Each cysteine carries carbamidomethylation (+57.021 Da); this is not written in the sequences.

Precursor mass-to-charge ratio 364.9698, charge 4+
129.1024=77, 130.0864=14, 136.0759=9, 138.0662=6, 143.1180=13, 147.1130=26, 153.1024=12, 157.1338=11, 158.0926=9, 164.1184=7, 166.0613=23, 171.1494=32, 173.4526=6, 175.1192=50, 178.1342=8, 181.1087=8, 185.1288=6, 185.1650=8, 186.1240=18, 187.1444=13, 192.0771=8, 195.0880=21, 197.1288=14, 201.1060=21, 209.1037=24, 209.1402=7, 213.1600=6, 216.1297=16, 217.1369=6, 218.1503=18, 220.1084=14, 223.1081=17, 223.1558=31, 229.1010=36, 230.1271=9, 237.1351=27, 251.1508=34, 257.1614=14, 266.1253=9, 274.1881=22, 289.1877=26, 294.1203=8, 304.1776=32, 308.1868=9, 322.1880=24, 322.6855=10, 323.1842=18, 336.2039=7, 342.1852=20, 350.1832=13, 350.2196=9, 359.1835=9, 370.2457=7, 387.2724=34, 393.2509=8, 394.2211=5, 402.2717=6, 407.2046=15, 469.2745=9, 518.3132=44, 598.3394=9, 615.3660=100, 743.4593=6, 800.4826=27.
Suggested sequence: VVHLAHGKPMIVR
How sure: 0.98
Calculated mass: 1455.8497 Da; Matched intensity: 40%; Cleavages seen: 9 of 12; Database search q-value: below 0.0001; Organism: Fusobacterium nucleatum; Precursor neutral mass: 1455.850 Da; Order taken from the database: V1-H3, L4-A5
Assignments: 158.09: y1-NH3; 171.15: a2; 175.12: y1; 257.16: y2-NH3; 266.13: internal AHG; 274.19: y2; 308.19: y5++; 322.19: internal HLA; 323.18: internal HGK; 336.20: b3; 342.19: internal PMI; 350.22: internal VHL; 370.25: y3-NH3; 387.27: y3; 394.22: internal AHGK; 469.27: y8++; 518.31: y4; 598.34: y5-NH3; 615.37: y5; 743.46: y6; 800.48: y7

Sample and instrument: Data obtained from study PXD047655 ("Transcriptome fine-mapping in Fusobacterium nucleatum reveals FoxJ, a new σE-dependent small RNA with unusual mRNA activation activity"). The sample under study is from Fusobacterium nucleatum subsp. nucleatum ATCC 23726. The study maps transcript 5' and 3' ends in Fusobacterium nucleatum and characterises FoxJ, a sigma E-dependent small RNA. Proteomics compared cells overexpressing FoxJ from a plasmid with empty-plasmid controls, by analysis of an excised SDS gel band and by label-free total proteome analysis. Experimental condition: strain: ATCC 23726; material: cells; genome: NZ_CP028109.1. Peptides were generated by digestion with trypsin. Fragmentation: HCD; instrument: Orbitrap Fusion.